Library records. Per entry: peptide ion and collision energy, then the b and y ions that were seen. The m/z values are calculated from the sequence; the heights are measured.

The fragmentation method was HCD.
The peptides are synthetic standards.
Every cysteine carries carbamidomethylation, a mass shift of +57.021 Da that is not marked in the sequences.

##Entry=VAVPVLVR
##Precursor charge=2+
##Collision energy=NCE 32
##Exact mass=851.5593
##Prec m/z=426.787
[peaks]
171.113=45 [b2]
175.119=8 [y1]
270.181=4 [b3]
274.187=2 [y2]
292.200=35 [y5++]
341.734=2 [y6++]
387.271=12 [y3]
486.340=10 [y4]
583.393=100 [y5]
682.461=11 [y6]
753.498=9 [y7]

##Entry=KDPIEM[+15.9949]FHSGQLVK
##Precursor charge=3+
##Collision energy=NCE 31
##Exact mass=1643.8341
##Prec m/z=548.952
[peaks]
147.113=37 [y1]
244.129=31 [b2]
246.181=13 [y2]
341.182=2 [b3]
359.265=4 [y3]
384.722=6 [y7++]
458.256=2 [y8++]
531.774=4 [y9++]
544.345=8 [y5]
579.766=4 [b10++]
583.309=2 [b5]
596.295=15 [y10++]
631.377=23 [y6]
643.795=27 [b11++]
652.837=11 [y11++]
700.337=16 [b12++]
701.363=100 [y12++]
730.344=1 [b6]
749.872=6 [b13++]
758.877=23 [y13++]
768.436=15 [y7]
877.412=6 [b7]
915.505=10 [y8]
1062.540=5 [y9]
1158.525=1 [b10]
1191.583=13 [y10]

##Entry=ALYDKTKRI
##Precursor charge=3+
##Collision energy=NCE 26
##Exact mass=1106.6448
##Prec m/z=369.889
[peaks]
185.128=6 [b2]
288.203=1 [y2]
323.224=11 [y5++]
380.737=13 [y6++]
416.298=3 [y3]
462.269=100 [y7++]
517.346=11 [y4]
518.811=27 [y8++]
645.441=7 [y5]
760.468=7 [y6]

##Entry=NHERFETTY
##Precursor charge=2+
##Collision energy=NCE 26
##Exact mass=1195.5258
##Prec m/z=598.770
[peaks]
182.081=37 [y1]
252.109=52 [b2]
283.129=45 [y2]
381.152=10 [b3]
384.177=9 [y3]
407.186=22 [b6++]
457.709=61 [b7++]
508.233=100 [b8++]
513.219=2 [y4]
537.253=8 [b4]
541.749=52 [y8++]
660.288=1 [y5]
684.321=6 [b5]
813.364=35 [b6]
816.389=17 [y6]
914.411=34 [b7]
945.431=73 [y7]
1015.459=23 [b8]

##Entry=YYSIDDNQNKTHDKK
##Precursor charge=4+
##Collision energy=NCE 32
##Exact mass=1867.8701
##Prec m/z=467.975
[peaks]
147.113=16 [y1]
275.208=42 [y2]
327.134=13 [b2]
390.235=10 [y3]
414.166=6 [b3]
435.743=6 [y7++]
527.294=10 [y4]
556.794=19 [y9++]
614.307=23 [y10++]
628.341=13 [y5]
671.821=100 [y11++]
728.363=16 [y12++]
756.436=3 [y6]
771.879=16 [y13++]
870.479=6 [y7]

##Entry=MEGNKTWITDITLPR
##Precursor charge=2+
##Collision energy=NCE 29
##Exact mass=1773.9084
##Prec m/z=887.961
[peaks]
175.119=13 [y1]
261.090=19 [b2]
272.172=34 [y2]
385.256=6 [y3]
432.155=16 [b4]
486.303=15 [y4]
560.250=20 [b5]
599.388=40 [y5]
661.297=30 [b6]
672.388=14 [y11++]
714.414=16 [y6]
729.409=7 [y12++]
757.920=24 [y13++]
815.462=53 [y7]
822.441=12 [y14++]
928.546=63 [y8]
960.461=14 [b8]
1114.625=90 [y9]
1176.535=11 [b10]
1215.673=100 [y10]
1343.768=8 [y11]
1514.833=6 [y13]

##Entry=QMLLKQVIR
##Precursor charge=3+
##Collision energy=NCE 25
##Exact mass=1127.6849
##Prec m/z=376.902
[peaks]
175.119=27 [y1]
194.139=2 [y3++]
258.169=7 [y4++]
260.106=4 [b2]
288.203=42 [y2]
322.216=56 [y5++]
373.190=6 [b3]
378.758=46 [y6++]
387.271=72 [y3]
435.300=54 [y7++]
486.274=1 [b4]
500.820=18 [y8++]
515.330=100 [y4]
614.369=5 [b5]
643.425=36 [y5]
756.509=9 [y6]
869.593=2 [y7]

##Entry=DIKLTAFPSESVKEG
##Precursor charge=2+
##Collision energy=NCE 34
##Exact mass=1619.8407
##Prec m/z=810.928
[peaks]
205.082=2 [y2]
229.118=15 [b2]
333.177=91 [y3]
357.213=22 [b3]
432.245=13 [y4]
470.297=71 [b4]
519.277=19 [y5]
571.345=19 [b5]
642.382=13 [b6]
648.320=9 [y6]
696.872=16 [y13++]
735.352=6 [y7]
753.414=5 [y14++]
773.412=5 [b14++]
789.451=22 [b7]
832.405=100 [y8]
979.473=33 [y9]
1050.510=22 [y10]
1102.578=2 [b10]
1151.558=53 [y11]
1189.610=10 [b11]
1264.642=26 [y12]
1288.678=3 [b12]
1392.737=4 [y13]

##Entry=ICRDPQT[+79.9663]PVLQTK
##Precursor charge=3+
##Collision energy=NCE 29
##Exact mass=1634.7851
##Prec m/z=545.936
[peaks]
147.113=16 [y1]
248.160=17 [y2]
273.129=13 [b4++]
274.122=6 [b2]
321.655=5 [b5++]
343.216=47 [y6++]
376.219=12 [y3]
385.684=23 [b6++]
430.223=4 [b3]
489.303=37 [y4]
545.250=91 [b4]
588.372=19 [y5]
642.303=8 [b5]
681.842=14 [y11++]
685.424=100 [y6]
761.858=38 [y12++]
770.361=34 [b6]
866.438=2 [y7]
1091.550=2 [y9]
1147.497=2 [b9]

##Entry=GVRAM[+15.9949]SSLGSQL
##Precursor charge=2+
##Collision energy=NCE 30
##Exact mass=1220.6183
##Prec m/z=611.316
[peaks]
132.102=21 [y1]
260.160=31 [y2]
313.198=16 [b3]
347.193=13 [y3]
353.171=9 [b7++]
404.214=6 [y4]
409.713=6 [b8++]
438.224=21 [b9++]
481.740=16 [b10++]
531.271=20 [b5]
545.769=19 [b11++]
618.303=13 [b6]
705.335=45 [b7]
818.419=100 [b8]
875.440=73 [b9]
962.472=69 [b10]
1090.531=27 [b11]